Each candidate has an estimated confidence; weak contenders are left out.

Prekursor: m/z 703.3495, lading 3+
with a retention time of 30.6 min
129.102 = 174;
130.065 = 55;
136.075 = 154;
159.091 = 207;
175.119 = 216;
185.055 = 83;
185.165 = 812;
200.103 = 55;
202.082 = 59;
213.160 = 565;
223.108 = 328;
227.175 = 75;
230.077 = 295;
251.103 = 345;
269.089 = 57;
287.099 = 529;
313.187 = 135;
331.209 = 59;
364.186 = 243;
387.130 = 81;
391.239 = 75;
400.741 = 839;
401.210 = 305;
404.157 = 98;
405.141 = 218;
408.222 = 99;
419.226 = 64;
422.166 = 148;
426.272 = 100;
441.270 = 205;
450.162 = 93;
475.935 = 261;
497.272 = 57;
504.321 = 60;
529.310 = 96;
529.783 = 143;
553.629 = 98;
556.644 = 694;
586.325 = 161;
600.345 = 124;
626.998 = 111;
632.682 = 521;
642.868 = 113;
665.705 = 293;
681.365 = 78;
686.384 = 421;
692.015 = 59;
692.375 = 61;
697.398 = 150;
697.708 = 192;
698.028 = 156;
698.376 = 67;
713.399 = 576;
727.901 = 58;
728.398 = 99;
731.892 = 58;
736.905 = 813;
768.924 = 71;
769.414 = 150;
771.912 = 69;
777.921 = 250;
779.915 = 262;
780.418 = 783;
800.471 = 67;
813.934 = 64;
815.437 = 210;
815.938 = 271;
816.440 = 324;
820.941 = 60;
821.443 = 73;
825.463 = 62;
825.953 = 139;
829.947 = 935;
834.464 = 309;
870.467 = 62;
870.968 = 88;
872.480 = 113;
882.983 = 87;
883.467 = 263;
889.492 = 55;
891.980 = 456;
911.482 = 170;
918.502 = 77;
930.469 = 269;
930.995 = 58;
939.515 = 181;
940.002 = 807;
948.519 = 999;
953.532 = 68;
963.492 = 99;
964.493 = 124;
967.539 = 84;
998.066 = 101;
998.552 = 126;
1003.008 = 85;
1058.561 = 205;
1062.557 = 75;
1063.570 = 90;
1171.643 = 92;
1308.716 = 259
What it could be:
* DNGYWTSLLKDSQAKPER (99%)
Mods: none
Mass error: -3.2 ppm
Share of listed intensity explained: 29%
Bond coverage: 15 of 17
Protein's organism: Akkermansia muciniphila
Measured neutral mass: 2107.027 Da
Residues the ladder does not order: D1-N2, P16-E17
Peaks accounted for: 136.075 imm Y | 159.091 imm W | 175.119 y1 | 202.082 a2 | 230.077 b2 | 269.089 b3-H2O | 287.099 b3 | 401.210 y3 | 408.222 y7++ | 422.166 a4 | 450.162 b4 | 529.310 y4 | 529.783 y9++ | 586.325 y10++ | 600.345 y5 | 626.998 y16+++ | 642.868 y11++ | 686.384 y12++ | 727.901 y13-H2O++ | 728.398 y6 | 736.905 y13++ | 815.437 y7 | 820.941 y14-H2O++ | 821.443 y14-H2O++ 13C | 829.947 y14++ | 911.482 y15++ | 930.469 y8 | 1058.561 y9 | 1171.643 y10
Likely co-fragmented peptide: SYILAPTGLQVGMKVESGQK/3 at m/z 702.72, with 251.103 b2 | 364.186 b3 | 419.226 y4 | 963.492 y9 | 1062.557 y10

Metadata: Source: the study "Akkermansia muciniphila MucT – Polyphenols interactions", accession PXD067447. The biological material was derived from Akkermansia muciniphila ATCC BAA-835. Sample conditions: strain: MucT (ATCC BAA-835); material: cells; medium: basal medium; treatment: vehicle control; time: 12 h. Enzymatic digestion was performed using trypsin. The instrument in this experiment was Orbitrap Exploris 480; ions were fragmented by HCD.